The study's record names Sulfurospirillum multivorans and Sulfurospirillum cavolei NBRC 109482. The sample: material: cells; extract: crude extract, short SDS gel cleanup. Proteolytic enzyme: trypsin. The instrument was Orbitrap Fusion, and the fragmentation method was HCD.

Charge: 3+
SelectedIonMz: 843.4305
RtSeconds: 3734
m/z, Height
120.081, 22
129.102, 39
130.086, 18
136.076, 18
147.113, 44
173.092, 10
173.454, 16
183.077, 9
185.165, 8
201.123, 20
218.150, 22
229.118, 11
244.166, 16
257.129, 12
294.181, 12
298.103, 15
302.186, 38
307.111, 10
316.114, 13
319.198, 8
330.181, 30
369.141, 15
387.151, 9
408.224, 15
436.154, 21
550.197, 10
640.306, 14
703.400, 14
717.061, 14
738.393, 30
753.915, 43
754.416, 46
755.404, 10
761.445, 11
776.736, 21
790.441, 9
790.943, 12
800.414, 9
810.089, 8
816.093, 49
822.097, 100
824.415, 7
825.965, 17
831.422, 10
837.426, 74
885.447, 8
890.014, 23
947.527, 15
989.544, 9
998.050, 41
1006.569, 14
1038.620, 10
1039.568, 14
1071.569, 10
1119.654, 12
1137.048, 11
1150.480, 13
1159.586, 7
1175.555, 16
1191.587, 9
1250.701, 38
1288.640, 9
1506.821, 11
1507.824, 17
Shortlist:
1. EADAM(ox)TDKEAFALIFRPSLSTAK (99%)
Observed mass: 2527.270 Da; Order not fixed by the main ion series: A10-L13, F15-R16, P17-S20
Interpreted peaks:
p-CH4SO(3+)	822.097
p-H2O(3+)	837.426
y1	147.113
y18(2+)	998.050
y1-H2O	129.102
y20(3+)	738.393
y16(2+)	890.014
imm. F	120.081
y2	218.150
y21(3+)	776.736
y2-NH3	201.123
y1-NH3	130.086
y15(2+)	825.965
y17(2+)	947.527
b3-H2O	298.103
b4-H2O	369.141
y19-CH4SO(2+)	1039.568
y9	1006.569
y7	703.400
b3	316.114
y10	1119.654
y14(2+)	761.445
a2	173.092
y19(2+)	1071.569
y9-NH3	989.544
b4	387.151
b22(2+)	1191.587
y22(3+)	800.414
b2-H2O	183.077
y3	319.198